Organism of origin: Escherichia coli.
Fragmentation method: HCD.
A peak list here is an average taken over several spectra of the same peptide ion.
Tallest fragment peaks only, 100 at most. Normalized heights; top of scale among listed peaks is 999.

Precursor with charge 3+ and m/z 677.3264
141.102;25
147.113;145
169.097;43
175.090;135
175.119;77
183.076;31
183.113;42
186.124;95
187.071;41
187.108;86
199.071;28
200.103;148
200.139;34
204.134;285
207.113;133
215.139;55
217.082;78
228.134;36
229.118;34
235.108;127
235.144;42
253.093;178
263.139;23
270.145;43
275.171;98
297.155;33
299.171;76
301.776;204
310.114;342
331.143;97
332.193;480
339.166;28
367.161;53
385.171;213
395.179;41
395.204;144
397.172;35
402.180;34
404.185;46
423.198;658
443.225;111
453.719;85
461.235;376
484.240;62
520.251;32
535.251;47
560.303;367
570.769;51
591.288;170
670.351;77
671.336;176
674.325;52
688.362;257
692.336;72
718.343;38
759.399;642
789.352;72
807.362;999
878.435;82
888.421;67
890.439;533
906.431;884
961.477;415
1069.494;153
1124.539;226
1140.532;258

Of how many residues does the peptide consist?
The peptide is 20 residues long.

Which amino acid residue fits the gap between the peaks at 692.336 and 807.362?
The residue mass of aspartate (D) is 115.027, which matches the gap of 115.026.

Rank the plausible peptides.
{"DHGLPATDVYAMAQVEGAGK": "confident"}

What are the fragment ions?
807.362 b8
906.431 b9
423.198 b4
759.399 y8
890.439 y9
332.193 y4
961.477 y10
461.235 y5
560.303 y6
310.114 b3
204.134 y2
1140.532 b11
688.362 y7
1124.539 y11
385.171 int. PATD
253.093 b2
591.288 b6
1069.494 b10
200.103 int. AQ
147.113 y1
395.204 a4
207.113 int. YA-CO
235.108 int. YA
443.225 y5-H2O
275.171 y3
331.143 int. MAQ
186.124 y2-H2O
187.108 y2-NH3
453.719 b9^2
878.435 a9
217.082 int. TD
670.351 y7-H2O
299.171 int. AQV
692.336 b7
789.352 b8-H2O
888.421 b9-H2O
484.240 int. PATDV
674.325 b7-H2O
570.769 b11^2
535.251 b10^2
404.185 b8^2
169.097 int. PA
270.145 int. PAT
235.144 int. VY-CO
187.071 int. EG
395.179 b8-H2O^2
228.134 int. QV
402.180 int. AMAQ
200.139 int. QV-CO
229.118 int. VE
520.251 b5
199.071 int. TD-H2O
141.102 int. PA-CO
263.139 int. VY